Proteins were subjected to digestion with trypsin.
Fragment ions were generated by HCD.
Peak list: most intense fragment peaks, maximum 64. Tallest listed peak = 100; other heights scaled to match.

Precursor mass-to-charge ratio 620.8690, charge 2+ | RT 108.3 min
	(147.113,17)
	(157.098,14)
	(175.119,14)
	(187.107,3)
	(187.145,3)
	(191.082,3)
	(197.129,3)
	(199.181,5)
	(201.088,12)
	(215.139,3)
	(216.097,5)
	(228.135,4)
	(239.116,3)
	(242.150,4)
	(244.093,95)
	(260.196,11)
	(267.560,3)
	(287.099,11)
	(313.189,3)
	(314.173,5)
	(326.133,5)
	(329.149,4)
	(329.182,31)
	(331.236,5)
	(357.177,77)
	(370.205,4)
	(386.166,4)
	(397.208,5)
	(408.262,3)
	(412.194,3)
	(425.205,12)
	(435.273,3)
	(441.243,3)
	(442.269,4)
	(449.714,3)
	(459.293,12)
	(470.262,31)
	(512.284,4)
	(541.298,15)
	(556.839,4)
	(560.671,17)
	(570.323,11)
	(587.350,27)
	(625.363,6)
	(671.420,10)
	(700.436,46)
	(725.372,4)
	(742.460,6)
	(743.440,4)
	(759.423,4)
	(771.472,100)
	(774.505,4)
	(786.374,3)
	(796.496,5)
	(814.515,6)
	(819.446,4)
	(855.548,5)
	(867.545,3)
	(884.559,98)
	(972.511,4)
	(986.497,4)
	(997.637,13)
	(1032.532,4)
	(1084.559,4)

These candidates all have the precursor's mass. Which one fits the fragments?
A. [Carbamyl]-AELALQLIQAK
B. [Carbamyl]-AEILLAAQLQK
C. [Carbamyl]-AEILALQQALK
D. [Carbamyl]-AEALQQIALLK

Option C. For the b and y ions, the match counts are 8 for A, 8 for B, 13 for C and 4 for D.

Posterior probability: 99%
Peak assignments: 147.113 is y(1); 216.097 is a(2); 242.150 is int(LQ); 244.093 is b(2); 260.196 is y(2); 313.189 is int(ALQ); 329.182 is a(3); 331.236 is y(3); 357.177 is b(3); 370.205 is int(LQQ); 441.243 is int(ALQQ); 442.269 is y(4)-NH3; 459.293 is y(4); 470.262 is b(4); 541.298 is b(5); 570.323 is y(5)-NH3; 587.350 is y(5); 700.436 is y(6); 771.472 is y(7); 884.559 is y(8); 997.637 is y(9)